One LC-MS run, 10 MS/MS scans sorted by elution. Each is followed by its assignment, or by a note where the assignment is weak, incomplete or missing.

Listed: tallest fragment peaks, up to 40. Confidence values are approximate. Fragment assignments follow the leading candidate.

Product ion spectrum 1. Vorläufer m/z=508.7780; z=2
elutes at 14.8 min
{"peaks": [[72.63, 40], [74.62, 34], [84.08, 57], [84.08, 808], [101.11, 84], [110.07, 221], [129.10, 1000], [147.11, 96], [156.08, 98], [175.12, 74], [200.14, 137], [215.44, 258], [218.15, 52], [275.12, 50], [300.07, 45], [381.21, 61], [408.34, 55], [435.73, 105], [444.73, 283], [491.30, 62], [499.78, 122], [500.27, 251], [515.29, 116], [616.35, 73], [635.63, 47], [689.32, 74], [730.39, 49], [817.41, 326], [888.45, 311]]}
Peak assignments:
y1 147.11
y4 515.29
y6 730.39
y7 817.41
y8 888.45
y8 2+ 444.73
b2 200.14
b8 2+ 435.73
y1-H2O 129.10
a1 101.11
precursor-H2O 2+ 499.78
precursor-NH3 2+ 500.27
immonium K-NH3 84.08
Hits:
#1 KASNTPRDK 0.99

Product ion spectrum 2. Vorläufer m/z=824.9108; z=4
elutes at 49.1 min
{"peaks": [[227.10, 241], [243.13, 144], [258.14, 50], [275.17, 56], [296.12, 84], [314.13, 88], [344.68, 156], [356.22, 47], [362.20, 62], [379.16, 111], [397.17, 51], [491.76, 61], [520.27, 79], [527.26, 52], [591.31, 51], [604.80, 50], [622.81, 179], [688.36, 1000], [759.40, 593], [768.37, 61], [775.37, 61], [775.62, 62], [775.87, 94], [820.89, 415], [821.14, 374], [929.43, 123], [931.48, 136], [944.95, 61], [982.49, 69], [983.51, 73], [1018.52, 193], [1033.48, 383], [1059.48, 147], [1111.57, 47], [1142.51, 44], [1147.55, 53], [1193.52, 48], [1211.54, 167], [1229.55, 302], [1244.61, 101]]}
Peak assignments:
y2 275.17
y8 983.51
y9 1111.57
y16 2+ 944.95
b8 2+ 527.26
y2-NH3 258.14
Hits:
#1 FRTFEEKDIELHLESSSHQETLDHIQK 0.60
#2 another sequence or form 0.40

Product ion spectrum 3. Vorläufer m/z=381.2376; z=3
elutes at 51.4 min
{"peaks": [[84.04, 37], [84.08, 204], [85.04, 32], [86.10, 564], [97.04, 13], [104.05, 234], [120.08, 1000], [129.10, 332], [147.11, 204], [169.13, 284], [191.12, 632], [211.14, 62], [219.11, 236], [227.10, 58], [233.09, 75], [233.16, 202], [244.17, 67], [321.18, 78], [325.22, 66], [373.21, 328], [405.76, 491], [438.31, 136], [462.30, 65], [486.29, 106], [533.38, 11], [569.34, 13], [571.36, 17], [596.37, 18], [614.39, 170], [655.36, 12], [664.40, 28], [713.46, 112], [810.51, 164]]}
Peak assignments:
y1 147.11
y3 373.21
y4 486.29
y5 614.39
y6 713.46
y7 810.51
y7 2+ 405.76
y8 2+ 462.30
b2 219.11
y1-H2O 129.10
y5-H2O 596.37
a2 191.12
int(LP) 211.14
int(PE) 227.10
int(PVK) 325.22
int(LPVK) 438.31
int(PVKLPE) 664.40
immonium E-H2O 84.04
immonium K-NH3 84.08
immonium L/I 86.10
immonium F 120.08
Hits:
#1 AFLPVKLPEK 0.99

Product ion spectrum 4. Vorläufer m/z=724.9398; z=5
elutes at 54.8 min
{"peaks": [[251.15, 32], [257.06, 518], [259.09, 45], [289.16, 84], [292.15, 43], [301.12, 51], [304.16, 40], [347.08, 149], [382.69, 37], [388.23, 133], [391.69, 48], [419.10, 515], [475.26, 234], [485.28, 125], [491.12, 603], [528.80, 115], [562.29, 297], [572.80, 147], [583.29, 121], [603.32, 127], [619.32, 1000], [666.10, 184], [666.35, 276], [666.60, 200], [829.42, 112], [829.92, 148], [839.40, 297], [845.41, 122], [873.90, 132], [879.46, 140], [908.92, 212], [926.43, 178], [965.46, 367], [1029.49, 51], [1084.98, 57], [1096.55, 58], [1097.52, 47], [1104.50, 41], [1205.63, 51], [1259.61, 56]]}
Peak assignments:
y2 289.16
y3 388.23
y4 475.26
y5 562.29
y6 619.32
y7 2+ 391.69
y8 839.40
y9 926.43
b7 583.29
b7 2+ 292.15
b13 1096.55
b14 1259.61
b19 2+ 908.92
b20 2+ 965.46
y7-H2O 2+ 382.69
int(EE) 259.09
Hits:
#1 GRPGSGASGVGNVYHFSDALKEEESYSGYGSSVNR 0.90

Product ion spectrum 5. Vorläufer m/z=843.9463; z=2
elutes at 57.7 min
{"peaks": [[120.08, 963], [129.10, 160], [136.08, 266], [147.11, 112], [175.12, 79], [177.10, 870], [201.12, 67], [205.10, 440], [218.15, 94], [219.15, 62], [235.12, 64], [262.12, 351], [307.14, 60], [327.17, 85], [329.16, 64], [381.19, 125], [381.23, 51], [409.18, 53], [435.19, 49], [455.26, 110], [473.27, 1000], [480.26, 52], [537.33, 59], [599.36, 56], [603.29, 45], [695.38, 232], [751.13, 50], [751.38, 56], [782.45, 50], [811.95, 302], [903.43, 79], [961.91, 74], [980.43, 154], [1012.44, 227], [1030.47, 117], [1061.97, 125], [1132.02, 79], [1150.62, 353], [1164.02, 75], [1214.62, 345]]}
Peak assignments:
y1 147.11
y2 218.15
y5 473.27
b3 329.16
b7 782.45
b11 1214.62
y1-H2O 129.10
y2-NH3 201.12
y5-H2O 455.26
b11-CH4SO 1150.62
precursor-CH4SO 2+ 811.95
int(PGTA) 327.17
Hits:
#1 RGDINLLM[Oxidation]LGDPGTAK 0.90

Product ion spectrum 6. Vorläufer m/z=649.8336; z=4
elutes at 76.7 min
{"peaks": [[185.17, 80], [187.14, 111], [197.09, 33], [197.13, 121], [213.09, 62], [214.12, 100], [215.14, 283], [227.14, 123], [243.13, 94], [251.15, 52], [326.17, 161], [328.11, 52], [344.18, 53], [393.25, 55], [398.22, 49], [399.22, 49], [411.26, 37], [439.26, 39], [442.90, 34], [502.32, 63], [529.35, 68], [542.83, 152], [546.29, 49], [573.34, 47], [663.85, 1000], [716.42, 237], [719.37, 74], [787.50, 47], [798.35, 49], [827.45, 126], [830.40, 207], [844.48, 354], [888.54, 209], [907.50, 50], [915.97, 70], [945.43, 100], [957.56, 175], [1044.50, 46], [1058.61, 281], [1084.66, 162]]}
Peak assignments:
y4 529.35
y10 2+ 663.85
y10 3+ 442.90
y14 2+ 915.97
y17 3+ 719.37
b2 227.14
int(PDI) 326.17
int(DPD) 328.11
int(PREHYD) 798.35
Hits:
#1 [Acetyl]-ALVDPDIFNKDPREHYDLLQR 0.90

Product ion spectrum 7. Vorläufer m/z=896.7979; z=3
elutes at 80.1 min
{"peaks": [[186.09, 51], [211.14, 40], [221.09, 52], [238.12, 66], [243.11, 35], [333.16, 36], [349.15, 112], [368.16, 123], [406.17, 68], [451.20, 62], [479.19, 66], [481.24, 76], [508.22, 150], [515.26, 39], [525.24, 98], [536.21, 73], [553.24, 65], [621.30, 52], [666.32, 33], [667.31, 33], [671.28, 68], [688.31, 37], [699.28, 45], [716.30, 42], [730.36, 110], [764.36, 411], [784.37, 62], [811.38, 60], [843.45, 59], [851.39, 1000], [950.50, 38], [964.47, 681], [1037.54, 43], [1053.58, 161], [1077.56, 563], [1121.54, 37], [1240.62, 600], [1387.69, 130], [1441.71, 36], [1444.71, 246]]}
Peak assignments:
y6 730.36
y7 843.45
y9 1053.58
y13 1441.71
b4 515.26
b8 950.50
b9 1037.54
Hits:
#1 LHYTPPLQSPITDGDPLLGQSPWR 0.90

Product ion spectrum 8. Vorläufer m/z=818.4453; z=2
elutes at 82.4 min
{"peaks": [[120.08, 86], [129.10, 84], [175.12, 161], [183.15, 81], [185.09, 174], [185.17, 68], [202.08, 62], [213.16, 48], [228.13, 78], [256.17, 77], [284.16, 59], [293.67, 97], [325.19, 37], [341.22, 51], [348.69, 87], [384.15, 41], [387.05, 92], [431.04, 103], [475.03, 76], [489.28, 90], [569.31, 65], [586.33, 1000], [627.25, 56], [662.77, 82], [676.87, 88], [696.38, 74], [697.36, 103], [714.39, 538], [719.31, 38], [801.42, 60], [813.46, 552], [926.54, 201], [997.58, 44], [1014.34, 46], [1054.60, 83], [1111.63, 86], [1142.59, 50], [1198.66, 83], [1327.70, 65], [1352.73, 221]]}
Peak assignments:
y1 175.12
y6 801.42
y9 1142.59
y11 1352.73
y11 2+ 676.87
b2 185.09
b3 284.16
a3 256.17
Hits:
#1 [Acetyl]-AAVPLNNLQEQLQR 0.90

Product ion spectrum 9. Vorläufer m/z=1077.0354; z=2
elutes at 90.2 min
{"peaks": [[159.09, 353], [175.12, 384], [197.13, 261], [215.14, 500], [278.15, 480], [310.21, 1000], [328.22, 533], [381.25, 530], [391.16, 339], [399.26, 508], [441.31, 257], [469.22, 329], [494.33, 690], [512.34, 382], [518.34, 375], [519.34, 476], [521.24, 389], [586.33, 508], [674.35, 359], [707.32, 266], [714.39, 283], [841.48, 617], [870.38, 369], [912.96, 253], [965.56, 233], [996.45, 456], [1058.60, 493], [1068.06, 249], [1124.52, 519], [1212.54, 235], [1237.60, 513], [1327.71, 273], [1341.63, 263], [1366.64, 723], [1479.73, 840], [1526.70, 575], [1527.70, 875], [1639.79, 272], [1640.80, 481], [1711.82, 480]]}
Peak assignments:
y1 175.12
y3 469.22
y8 996.45
y9 1124.52
y10 1237.60
y11 1366.64
y12 1479.73
b6 674.35
int(FDQ) 391.16
Hits:
#1 AVFDQIIELQNAQDVMYR 0.90
Likely co-fragmented peptide: LTILALGEKLNDYWNEMK, charge 2, m/z 1076.06; its peaks: b2 215.14, y2 278.15, b3 328.22, b4 441.31, b5 512.34, y5 707.32, y6 870.38, y9 1212.54, y12 1526.70, y13 1639.79

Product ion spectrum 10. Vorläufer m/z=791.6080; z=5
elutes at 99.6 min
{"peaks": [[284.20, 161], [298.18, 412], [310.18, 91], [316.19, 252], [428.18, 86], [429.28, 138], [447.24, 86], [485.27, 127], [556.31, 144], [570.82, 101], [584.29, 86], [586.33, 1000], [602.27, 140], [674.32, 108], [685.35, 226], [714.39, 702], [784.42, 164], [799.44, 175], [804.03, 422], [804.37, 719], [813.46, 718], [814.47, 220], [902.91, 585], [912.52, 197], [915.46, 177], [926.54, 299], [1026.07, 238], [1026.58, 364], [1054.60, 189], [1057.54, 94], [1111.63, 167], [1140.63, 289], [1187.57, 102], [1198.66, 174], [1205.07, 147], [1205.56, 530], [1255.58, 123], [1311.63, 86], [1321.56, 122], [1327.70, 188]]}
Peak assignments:
y2 310.18
y3 447.24
y4 584.29
y10 1321.56
y14 2+ 902.91
y14 3+ 602.27
b5 556.31
b7 799.44
b8 912.52
b10 1140.63
b10 2+ 570.82
b18 2+ 1026.07
int(KQEV) 485.27
b18 2+ M+1 1026.58
Hits:
#1 NINITKDLLDLLVEAKQEVPSWLENM[Oxidation]AFEHHYK 0.90

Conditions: Sample from Mus musculus. Recorded for this sample: material: nuclear extract; extract: GFP-trap immunoprecipitate. Proteins were digested with trypsin. Note that the data were acquired on Q Exactive HF-X with HCD fragmentation.